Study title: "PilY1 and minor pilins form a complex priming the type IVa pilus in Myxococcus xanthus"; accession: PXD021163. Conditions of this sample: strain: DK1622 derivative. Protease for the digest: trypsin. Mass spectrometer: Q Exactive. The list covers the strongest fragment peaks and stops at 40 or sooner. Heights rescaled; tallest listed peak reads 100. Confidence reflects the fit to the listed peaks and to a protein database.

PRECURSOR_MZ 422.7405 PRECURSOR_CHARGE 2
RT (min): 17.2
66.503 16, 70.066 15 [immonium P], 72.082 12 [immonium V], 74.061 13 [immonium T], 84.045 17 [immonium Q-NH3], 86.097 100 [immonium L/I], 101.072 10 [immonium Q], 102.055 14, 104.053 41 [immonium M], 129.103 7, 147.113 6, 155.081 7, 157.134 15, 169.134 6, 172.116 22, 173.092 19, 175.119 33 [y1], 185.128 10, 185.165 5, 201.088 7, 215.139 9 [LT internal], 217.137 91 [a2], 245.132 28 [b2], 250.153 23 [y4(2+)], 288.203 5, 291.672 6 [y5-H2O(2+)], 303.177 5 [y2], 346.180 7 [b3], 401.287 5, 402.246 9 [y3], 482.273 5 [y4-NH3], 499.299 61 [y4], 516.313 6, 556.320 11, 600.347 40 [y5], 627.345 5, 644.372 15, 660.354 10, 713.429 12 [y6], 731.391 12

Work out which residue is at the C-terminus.
R (arginine).

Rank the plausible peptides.
MLTPVQR
Assignment confidence: 99%

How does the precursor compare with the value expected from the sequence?
The computed m/z is 422.7391; the error is therefore +3.3 ppm.

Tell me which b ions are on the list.
b2 and b3.

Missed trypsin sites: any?
None.

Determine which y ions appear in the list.
y1, y2, y3, y4, y5 and y6.